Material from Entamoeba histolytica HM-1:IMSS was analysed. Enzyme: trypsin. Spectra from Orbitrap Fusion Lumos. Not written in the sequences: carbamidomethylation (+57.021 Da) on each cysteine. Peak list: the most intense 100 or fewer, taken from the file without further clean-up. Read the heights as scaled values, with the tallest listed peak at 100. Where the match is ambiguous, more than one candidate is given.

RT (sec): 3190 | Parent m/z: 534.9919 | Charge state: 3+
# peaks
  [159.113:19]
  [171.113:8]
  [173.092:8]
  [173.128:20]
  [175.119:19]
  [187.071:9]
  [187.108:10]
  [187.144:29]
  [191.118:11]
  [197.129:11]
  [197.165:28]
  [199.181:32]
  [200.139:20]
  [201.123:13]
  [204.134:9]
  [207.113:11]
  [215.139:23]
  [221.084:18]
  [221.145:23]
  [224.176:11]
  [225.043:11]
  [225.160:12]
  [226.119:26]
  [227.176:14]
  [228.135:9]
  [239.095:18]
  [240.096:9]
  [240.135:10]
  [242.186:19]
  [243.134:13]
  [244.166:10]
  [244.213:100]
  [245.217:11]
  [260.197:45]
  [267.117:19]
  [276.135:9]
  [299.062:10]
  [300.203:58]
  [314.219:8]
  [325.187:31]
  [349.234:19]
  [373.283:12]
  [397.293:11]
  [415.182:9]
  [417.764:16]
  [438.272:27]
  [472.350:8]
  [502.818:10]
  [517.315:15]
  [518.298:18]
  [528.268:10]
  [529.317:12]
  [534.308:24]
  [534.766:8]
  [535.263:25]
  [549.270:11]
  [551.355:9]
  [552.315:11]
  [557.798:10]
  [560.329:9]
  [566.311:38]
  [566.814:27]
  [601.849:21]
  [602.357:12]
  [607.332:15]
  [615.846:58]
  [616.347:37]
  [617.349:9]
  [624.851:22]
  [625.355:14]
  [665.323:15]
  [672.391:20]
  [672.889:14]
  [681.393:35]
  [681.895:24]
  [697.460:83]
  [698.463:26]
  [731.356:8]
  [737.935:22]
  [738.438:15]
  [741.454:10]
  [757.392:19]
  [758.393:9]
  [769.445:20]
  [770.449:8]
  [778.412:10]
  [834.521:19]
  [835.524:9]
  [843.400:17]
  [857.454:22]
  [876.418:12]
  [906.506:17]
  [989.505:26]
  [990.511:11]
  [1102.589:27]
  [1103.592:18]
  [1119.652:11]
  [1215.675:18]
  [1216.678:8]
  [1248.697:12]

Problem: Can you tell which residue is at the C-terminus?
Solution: Lysine (K)

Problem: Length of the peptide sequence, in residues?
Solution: Residue count: 14.

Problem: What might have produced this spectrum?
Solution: KLIEDGIHPQVIIK
Confidence in the match: 99%

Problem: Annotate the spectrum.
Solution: y_3^2 (187.14) | b_2-18 (224.18) | b_2-17 (225.16) | b_2 (242.19) | y_2 (260.20) | internal-PQV (325.19) | y_6^2 (349.23) | y_3 (373.28) | internal-IEDG (415.18) | y_7^2 (417.76) | internal-PQVI (438.27) | y_4 (472.35) | y_9^2 (502.82) | precursor-17^3 (529.32) | internal-PQVII (551.36) | b_10-17^2 (557.80) | y_10^2 (560.33) | b_10^2 (566.31) | b_10^2 13C (566.81) | b_11-17^2 (607.33) | b_11^2 (615.85) | b_11^2 13C (616.35) | y_11^2 (624.85) | y_11^2 13C (625.36) | b_12^2 (672.39) | b_12^2 13C (672.89) | y_12^2 (681.39) | y_12^2 13C (681.90) | y_6 (697.46) | y_6 13C (698.46) | y_13^2 (737.94) | y_13^2 13C (738.44) | a_7 (741.45) | b_7 (769.45) | b_7 13C (770.45) | y_7 (834.52) | y_7 13C (835.52) | b_8 (906.51) | y_10 (1119.65) | y_11 (1248.70)